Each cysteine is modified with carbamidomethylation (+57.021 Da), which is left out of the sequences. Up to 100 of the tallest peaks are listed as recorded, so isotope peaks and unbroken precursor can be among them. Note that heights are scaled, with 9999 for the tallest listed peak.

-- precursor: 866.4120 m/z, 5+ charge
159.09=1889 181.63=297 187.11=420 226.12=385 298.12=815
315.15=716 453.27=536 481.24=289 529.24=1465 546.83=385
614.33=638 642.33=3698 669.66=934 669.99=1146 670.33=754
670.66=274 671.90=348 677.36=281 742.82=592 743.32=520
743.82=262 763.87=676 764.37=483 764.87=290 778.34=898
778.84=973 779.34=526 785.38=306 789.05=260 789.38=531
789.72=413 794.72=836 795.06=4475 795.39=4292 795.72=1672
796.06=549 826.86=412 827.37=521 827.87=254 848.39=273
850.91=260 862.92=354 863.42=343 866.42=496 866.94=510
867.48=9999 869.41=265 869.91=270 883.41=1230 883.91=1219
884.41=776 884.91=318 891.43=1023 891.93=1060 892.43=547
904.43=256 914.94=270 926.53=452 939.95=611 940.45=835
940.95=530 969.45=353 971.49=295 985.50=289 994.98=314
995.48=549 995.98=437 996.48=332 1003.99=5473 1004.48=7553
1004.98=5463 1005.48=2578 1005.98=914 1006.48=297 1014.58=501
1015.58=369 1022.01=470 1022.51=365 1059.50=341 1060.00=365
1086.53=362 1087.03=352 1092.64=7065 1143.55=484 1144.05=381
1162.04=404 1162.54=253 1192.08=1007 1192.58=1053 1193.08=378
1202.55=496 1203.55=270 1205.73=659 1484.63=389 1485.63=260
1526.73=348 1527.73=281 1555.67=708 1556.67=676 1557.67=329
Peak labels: y7 (785.38), y9 (985.50), y11 (1202.55), y14 (1526.73), y14²⁺ (763.87), y16²⁺ (862.92), y17²⁺ (891.43), y19²⁺ (1003.99), y19³⁺ (669.66), b13 (1484.63), b13²⁺ (742.82), b14 (1555.67), b14²⁺ (778.34), b15²⁺ (826.86), b16²⁺ (883.41), b17²⁺ (939.95), y19-H2O²⁺ (994.98), y20-NH3²⁺ (1059.50), QP internal (226.12), WQ internal (315.15), PILE internal (453.27), PQGPT internal (481.24), W immonium (159.09), y19³⁺ 13C (669.99), y19³⁺ 13C2 (670.33), y19³⁺ 13C3 (670.66), b13²⁺ 13C (743.32), b13²⁺ 13C2 (743.82), y14²⁺ 13C (764.37), y14²⁺ 13C2 (764.87), b14²⁺ 13C (778.84), b14²⁺ 13C2 (779.34), b15²⁺ 13C (827.37), b15²⁺ 13C2 (827.87), y16²⁺ 13C (863.42), b16²⁺ 13C (883.91), b16²⁺ 13C2 (884.41), b16²⁺ 13C3 (884.91), y17²⁺ 13C (891.93), y17²⁺ 13C2 (892.43), b17²⁺ 13C (940.45), b17²⁺ 13C2 (940.95), y19-H2O²⁺ 13C (995.48), y19-H2O²⁺ 13C2 (995.98), y19-H2O²⁺ 13C3 (996.48), y19²⁺ 13C (1004.48), y19²⁺ 13C2 (1004.98), y19²⁺ 13C3 (1005.48), y20-NH3²⁺ 13C (1060.00), y11 13C (1203.55), b13 13C (1485.63), y14 13C (1527.73), b14 13C (1556.67), b14 13C2 (1557.67)
Best candidate: APPYCLAEAHQDMAPILEWQPQGPTPVQGCSLEDVTGHK, probability 99%
Modifications: only the fixed ones
Elemental formula: C189H287N51O60S3
Precursor error: +2.3 ppm
Matched intensity: 50%
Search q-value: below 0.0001
Measured neutral mass: 4327.024 Da
Order not fixed by the main ion series: A1-M13, E18-Q20, P21-Q22, P24-T25, P26-Q28, G29-C30, S31-L32, E33-K39

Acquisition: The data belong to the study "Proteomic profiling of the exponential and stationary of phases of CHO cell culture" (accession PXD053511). Sample source (organism): Cricetulus griseus. Proteins were digested with trypsin. The instrument in this experiment was Orbitrap Eclipse; ions were fragmented by HCD.